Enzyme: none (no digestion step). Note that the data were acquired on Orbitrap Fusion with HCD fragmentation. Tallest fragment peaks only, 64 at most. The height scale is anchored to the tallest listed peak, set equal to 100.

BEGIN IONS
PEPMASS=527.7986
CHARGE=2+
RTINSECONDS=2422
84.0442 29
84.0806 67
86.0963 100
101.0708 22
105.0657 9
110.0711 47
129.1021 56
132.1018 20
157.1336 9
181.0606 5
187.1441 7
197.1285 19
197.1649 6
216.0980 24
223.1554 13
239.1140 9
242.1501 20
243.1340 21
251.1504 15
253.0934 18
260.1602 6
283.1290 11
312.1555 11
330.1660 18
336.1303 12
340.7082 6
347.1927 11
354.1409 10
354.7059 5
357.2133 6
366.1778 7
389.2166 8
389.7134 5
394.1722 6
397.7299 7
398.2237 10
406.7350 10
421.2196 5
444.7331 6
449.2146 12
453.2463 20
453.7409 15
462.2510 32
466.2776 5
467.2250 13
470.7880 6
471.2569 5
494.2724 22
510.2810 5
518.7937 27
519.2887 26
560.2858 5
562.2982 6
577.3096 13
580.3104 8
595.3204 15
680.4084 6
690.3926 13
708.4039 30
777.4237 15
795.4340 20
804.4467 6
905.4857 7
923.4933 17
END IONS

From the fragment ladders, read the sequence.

The precursor, m/z 527.7986 with charge state 2+, has neutral mass 1053.583 Da.

y series, C-terminal end first, starting from the mass of water plus a proton (19.018):
y1 132.1018: +113.0840 = L/I
y2 260.1602: +128.0584 = Q
y3 347.1927: +87.0325 = S
Last y -> MH+ (whole peptide): 707.40 = residues left unassigned

b ions read from the N-terminal end; the starting point is a proton (1.007):
b(n) 357.2133: +356.2060 = residues left unassigned
b(n) 494.2724: +137.0591 = H
b(n) 595.3204: +101.0480 = T
b(n) 708.4039: +113.0835 = L/I
b(n) 795.4340: +87.0301 = S
b(n) 923.4933: +128.0593 = Q
The whole peptide (MH+ - H2O) lies 113.09 above the last b ion, matching L/I

The steps fix <356.2060>HTLSQL, where a mass stands for residues that they leave open. L is written for L/I.

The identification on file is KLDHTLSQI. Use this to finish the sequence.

- KLD: calculated 356.206, observed 356.2060
The peptide's calculated mass is 1053.582 Da.

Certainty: very high, 99%
Labelled peaks: 132.1018 y1 | 260.1602 y2 | 347.1927 y3 | 357.2133 b3 | 494.2724 b4 | 595.3204 b5 | 708.4039 b6 | 354.7059 b6++ | 795.4340 b7 | 398.2237 b7++ | 923.4933 b8 | 462.2510 b8++ | 242.1501 y2-H2O | 243.1340 y2-NH3 | 330.1660 y3-NH3 | 577.3096 b5-H2O | 690.3926 b6-H2O | 777.4237 b7-H2O | 389.2166 b7-H2O++ | 905.4857 b8-H2O | 453.2463 b8-H2O++ | 453.7409 b8-NH3++ | 466.2776 a4 | 680.4084 a6 | 518.7937 parent-H2O++ | 519.2887 parent-NH3++ | 216.0980 internal SQ | 239.1140 internal HT | 253.0934 internal DH | 336.1303 internal DHT-H2O | 354.1409 internal DHT | 366.1778 internal LDH | 467.2250 internal LDHT | 84.0442 Q-NH3 immonium | 84.0806 K-NH3 immonium | 86.0963 L/I immonium | 101.0708 Q immonium | 110.0711 H immonium